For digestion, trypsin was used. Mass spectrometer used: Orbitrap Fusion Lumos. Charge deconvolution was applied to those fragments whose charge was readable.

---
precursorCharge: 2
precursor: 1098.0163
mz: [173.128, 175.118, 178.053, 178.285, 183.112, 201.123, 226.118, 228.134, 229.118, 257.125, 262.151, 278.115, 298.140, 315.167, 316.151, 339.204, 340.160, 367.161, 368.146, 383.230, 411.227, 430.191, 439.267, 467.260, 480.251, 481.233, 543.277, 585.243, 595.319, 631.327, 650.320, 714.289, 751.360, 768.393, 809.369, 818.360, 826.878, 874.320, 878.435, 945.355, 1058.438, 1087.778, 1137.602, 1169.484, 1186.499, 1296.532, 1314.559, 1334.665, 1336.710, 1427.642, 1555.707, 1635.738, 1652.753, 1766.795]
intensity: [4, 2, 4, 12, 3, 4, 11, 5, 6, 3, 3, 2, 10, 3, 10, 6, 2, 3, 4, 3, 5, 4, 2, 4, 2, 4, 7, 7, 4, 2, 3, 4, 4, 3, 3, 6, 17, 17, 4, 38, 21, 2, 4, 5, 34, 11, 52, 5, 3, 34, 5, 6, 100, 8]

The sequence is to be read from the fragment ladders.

The precursor m/z of 1098.0163 at charge 2+ translates to a neutral mass of 2194.018 Da.

y series, reading in from the C-terminus, initial value water plus a proton (19.018):
y1 175.118: +156.100 = R
y2 262.151: +87.033 = S
y4 585.243: +323.092 = a gap that fits C(+57.02) + Y (order open)
y5 714.289: +129.046 = E
y6 874.320: +160.031 = C(+57.02)
y7 945.355: +71.035 = A
y8 1058.438: +113.083 = L/I
y9 1186.499: +128.061 = Q
y10 1314.559: +128.060 = Q
y11 1427.642: +113.083 = L/I
y12 1555.707: +128.065 = Q
y13 1652.753: +97.046 = P
y14 1766.795: +114.042 = N
Delta mass, final y ion to intact peptide (MH+): 428.23 = a gap, left open

With a proton (1.007) as the starting point, the b ladder from the N-terminus reads:
b2 229.118: +228.111 = a gap that fits D + L/I, or E + V, or M + P (order open)
b3 316.151: +87.033 = S
b5 543.277: +227.126 = a gap that fits A + R, or L/I + N, or Q + V (order open)
b7 768.393: +225.116 = a gap that fits P + Q (order open)

Joining the ladders at b 316.151 and y 1766.795: 113.09 = L/I

Putting the steps together: [228.111]SLNPQLQQLAC(cam)E[323.092]SR. This is not a full sequence. Each L may be isoleucine.

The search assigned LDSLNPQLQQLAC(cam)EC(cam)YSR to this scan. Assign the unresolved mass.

Gap 228.111 -> LD (228.111)
Gap 323.092 -> C(cam)Y (323.094)
Peptide mass: 2194.015 Da (calculated).

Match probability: 99%
Peaks accounted for:
1652.75  y13
1314.56  y10
945.36  y7
1186.50  y9
1427.64  y11
1058.44  y8
874.32  y6
826.88  y13²⁺
226.12  internal-PQ
298.14  b3-H2O
316.15  b3
1766.80  y14
585.24  y4
543.28  b5
339.20  internal-PQL
229.12  b2
1635.74  y13-NH3
818.36  y13-NH3²⁺
1555.71  y12
411.23  b4-H2O
228.13  internal-LN
467.26  internal-PQLQ
751.36  b7-NH3
714.29  y5
201.12  a2
430.19  internal-DSLN
595.32  internal-PQLQQ
262.15  y2
315.17  internal-SLN
768.39  b7
257.13  internal-QQ
340.16  internal-NPQ
175.12  y1